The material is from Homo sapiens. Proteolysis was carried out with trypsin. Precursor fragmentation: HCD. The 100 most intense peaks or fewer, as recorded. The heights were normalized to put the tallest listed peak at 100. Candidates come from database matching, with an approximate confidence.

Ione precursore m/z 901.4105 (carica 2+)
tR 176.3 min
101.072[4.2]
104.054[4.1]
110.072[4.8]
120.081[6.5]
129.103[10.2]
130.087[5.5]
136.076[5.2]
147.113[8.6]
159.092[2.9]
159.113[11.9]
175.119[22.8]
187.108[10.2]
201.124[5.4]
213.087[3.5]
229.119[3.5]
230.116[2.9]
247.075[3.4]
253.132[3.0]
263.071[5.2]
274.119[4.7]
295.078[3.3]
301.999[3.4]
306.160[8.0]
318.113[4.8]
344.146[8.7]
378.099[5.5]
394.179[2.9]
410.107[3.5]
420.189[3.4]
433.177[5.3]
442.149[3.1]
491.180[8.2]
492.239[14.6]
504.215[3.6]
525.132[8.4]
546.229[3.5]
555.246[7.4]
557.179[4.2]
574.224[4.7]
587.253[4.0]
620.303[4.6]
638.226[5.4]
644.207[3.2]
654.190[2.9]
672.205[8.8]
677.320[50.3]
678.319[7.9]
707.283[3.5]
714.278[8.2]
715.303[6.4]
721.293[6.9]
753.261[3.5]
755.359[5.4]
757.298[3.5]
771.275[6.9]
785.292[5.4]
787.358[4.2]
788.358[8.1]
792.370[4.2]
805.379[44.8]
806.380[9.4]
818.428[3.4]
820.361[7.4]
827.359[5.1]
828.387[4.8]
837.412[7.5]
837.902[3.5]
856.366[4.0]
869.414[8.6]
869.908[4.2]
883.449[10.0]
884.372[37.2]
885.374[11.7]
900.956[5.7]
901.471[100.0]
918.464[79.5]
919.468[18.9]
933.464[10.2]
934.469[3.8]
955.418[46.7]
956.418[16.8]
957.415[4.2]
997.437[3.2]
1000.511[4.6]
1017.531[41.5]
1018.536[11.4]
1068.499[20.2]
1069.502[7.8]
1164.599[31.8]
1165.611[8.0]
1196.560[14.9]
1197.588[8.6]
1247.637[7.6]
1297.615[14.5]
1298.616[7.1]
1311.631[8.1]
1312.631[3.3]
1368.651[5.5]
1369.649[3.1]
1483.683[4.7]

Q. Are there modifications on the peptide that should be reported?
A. Yes, report oxidation on M4 and oxidation on M5.

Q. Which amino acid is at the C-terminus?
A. Arginine (R)

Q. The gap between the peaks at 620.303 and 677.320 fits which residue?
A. Delta = 57.017; match: glycine (G) (residue mass 57.021).

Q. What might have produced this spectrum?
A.
* IDDM(+15.99)M(+15.99)FVLQGQWMR (prob. 0.99)

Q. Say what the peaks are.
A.
175.119  y1
306.160  y2
492.239  y3
620.303  y4
677.320  y5
805.379  y6
918.464  y7
1017.531  y8
1164.599  y9
1311.631  y10
787.358  y12^2
229.119  b2
344.146  b3
491.180  b4
785.292  b6
997.437  b8
788.358  y6-17
1000.511  y8-17
1247.637  y10-64
755.359  y12-64^2
820.361  b7-64
201.124  a2
869.414  parent-64^2
263.071  int DM(+15.99)
295.078  int M(+15.99)M(+15.99)
378.099  int DDM(+15.99)
394.179  int M(+15.99)FV
410.107  int DM(+15.99)M(+15.99)
442.149  int M(+15.99)M(+15.99)F
525.132  int DDM(+15.99)M(+15.99)
101.072  Q immonium
104.054  M immonium
120.081  F immonium
159.092  W immonium
678.319  y5 13C
806.380  y6 13C
919.468  y7 13C
1018.536  y8 13C
1165.611  y9 13C
1312.631  y10 13C

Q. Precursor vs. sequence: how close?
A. Calc. m/z 901.4071, error +3.7 ppm.

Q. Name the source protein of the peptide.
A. Cytochrome b-c1 complex subunit 1, mitochondrial (UQCRC1, P31930), residues 365 to 378.